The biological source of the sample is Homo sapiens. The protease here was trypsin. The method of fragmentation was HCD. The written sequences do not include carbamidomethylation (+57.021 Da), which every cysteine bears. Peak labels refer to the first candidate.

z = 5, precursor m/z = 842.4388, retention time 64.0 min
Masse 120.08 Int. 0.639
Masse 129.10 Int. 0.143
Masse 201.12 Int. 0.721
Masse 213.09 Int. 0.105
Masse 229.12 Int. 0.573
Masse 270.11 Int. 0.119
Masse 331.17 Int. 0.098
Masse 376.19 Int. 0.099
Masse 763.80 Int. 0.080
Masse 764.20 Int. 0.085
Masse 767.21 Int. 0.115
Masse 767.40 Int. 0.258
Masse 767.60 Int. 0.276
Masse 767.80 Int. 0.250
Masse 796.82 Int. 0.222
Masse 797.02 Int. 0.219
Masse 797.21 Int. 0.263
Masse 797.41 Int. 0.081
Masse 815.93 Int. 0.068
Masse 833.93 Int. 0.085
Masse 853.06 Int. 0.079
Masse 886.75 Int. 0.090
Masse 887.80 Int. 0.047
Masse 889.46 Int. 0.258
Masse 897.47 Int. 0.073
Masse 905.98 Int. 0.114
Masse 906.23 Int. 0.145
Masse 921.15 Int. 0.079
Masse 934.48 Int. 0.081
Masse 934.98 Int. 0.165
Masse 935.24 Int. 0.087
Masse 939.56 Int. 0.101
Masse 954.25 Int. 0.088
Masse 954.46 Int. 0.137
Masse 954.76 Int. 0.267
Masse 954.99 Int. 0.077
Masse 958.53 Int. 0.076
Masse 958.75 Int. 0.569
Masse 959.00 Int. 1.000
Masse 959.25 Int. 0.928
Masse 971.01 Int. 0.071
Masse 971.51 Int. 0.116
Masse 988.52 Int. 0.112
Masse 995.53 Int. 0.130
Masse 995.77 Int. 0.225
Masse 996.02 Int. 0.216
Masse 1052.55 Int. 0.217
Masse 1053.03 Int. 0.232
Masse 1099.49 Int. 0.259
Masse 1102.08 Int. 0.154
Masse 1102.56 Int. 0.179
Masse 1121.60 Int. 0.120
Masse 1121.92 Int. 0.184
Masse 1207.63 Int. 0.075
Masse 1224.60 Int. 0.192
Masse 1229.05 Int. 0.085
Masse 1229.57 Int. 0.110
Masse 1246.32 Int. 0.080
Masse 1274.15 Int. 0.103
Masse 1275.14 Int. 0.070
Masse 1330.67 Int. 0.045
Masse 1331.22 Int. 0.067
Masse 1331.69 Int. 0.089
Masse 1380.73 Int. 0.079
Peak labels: y14++ 897.47, y15++ +F 971.01, y17++ +VY 1102.08, y19++ +NM 1224.60, y20++ +V 1274.15, y21++ +L 1330.67, y28+++ 1121.60, b2+ +DL 229.12, b3+ +F 376.19, b20++ 1052.55, b22++ +YF 1207.63, y1-H2O+ 129.10, a2+ 201.12, int PDG 270.11, F immonium 120.08, y15++ 13C 971.51
Potential peptides:
1. DLFPDGSISSSTKLVLVNMVYFKGQWDREFKKENTK at M+1 - 0.90
Modifications: none
Molecular formula: C191H296N48O57S
Calculated monoisotopic mass: 4206.1460 Da
Matched intensity: 28%
Species: Homo sapiens
Residues the ladder does not order: D1-L2, P4-I8, S9-V15, N18-M19, K23-K36